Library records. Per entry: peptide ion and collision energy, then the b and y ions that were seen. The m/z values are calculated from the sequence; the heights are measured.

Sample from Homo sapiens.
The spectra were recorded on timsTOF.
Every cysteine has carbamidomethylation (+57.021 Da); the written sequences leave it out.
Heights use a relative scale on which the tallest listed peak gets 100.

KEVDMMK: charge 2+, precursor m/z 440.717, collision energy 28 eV
278.153	35	y(2)
357.213	14	b(3)
409.194	32	y(3)
472.240	33	b(4)
524.221	48	y(4)
603.281	31	b(5)
623.289	10	y(5)
734.321	16	b(6)
752.332	100	y(6)

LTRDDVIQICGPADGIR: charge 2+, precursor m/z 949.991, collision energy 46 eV
345.224	54	y(3)
371.240	89	b(3)
601.294	76	b(5)
941.505	80	b(8)
1214.620	100	b(10)

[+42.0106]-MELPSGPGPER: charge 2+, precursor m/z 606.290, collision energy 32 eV
303.101	55	b(2)
401.214	14	y(3)
416.185	22	b(3)
458.236	22	y(4)
513.238	24	b(4)
555.289	24	y(5)
612.310	19	y(6)
699.342	48	y(7)
796.395	100	y(8)
909.479	19	y(9)
1038.521	17	y(10)

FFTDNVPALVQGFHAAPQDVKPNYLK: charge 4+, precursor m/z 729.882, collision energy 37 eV
601.332	77	y(10)^2+
634.356	27	y(5)
636.851	53	y(11)^2+
672.370	91	y(12)^2+
724.330	100	b(6)
762.451	53	y(6)
842.944	94	y(15)^2+
861.519	52	y(7)
892.420	38	b(8)
906.957	67	b(17)^2+
906.973	10	y(16)^2+
956.507	60	y(17)^2+
976.546	7	y(8)
1013.049	60	y(18)^2+
1048.568	45	y(19)^2+
1097.094	66	y(20)^2+
1146.629	59	y(21)^2+
1201.658	8	y(10)
1203.650	50	y(22)^2+

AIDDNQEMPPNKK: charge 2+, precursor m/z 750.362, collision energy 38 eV
275.208	93	y(2)
486.303	100	y(4)
583.356	64	y(5)
714.397	56	y(6)
786.326	57	b(7)
843.439	39	y(7)
1200.568	11	y(10)
1225.515	61	b(11)
1315.595	27	y(11)

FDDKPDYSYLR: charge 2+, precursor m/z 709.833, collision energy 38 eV
263.103	28	b(2)
506.225	29	b(4)
538.298	43	y(4)
603.277	23	b(5)
701.362	33	y(5)
718.304	39	b(6)
816.389	16	y(6)
881.368	6	b(7)
913.441	100	y(7)
968.400	18	b(8)
1041.536	11	y(8)
1156.563	21	y(9)

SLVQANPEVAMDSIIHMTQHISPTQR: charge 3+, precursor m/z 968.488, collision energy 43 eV
300.192	59	b(3)
428.250	86	b(4)
499.287	100	b(5)
501.278	59	y(4)
588.310	30	y(5)
599.804	20	y(10)^2+
613.330	82	b(6)
668.333	49	y(11)^2+
701.394	6	y(6)
838.453	31	y(7)
882.447	36	y(15)^2+
947.967	57	y(16)^2+
969.477	43	b(18)^2+
983.485	13	y(17)^2+
1033.020	56	y(18)^2+
1033.506	37	b(19)^2+
1097.541	73	y(19)^2+
1146.067	100	y(20)^2+
1203.089	30	y(21)^2+
1238.607	49	y(22)^2+
1250.620	52	b(23)^2+
1335.659	6	y(11)

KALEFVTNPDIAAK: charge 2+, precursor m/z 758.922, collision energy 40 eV
289.187	61	y(3)
402.271	58	y(4)
442.266	50	b(4)
517.298	100	y(5)
589.334	48	b(5)
614.351	97	y(6)
688.403	41	b(6)
728.394	62	y(7)
789.451	44	b(7)
829.441	45	y(8)
903.493	49	b(8)
928.510	59	y(9)
1075.578	10	y(10)
1115.573	24	b(10)
1204.621	34	y(11)
1299.694	57	b(12)
1388.742	35	y(13)

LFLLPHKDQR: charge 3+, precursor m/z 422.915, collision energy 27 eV
261.160	31	b(2)
303.178	73	y(2)
342.183	72	y(5)^2+
390.709	70	y(6)^2+
418.204	24	y(3)
447.251	38	y(7)^2+
503.793	37	y(8)^2+
546.299	47	y(4)
577.327	33	y(9)^2+
683.358	78	y(5)
780.411	100	y(6)
893.495	23	y(7)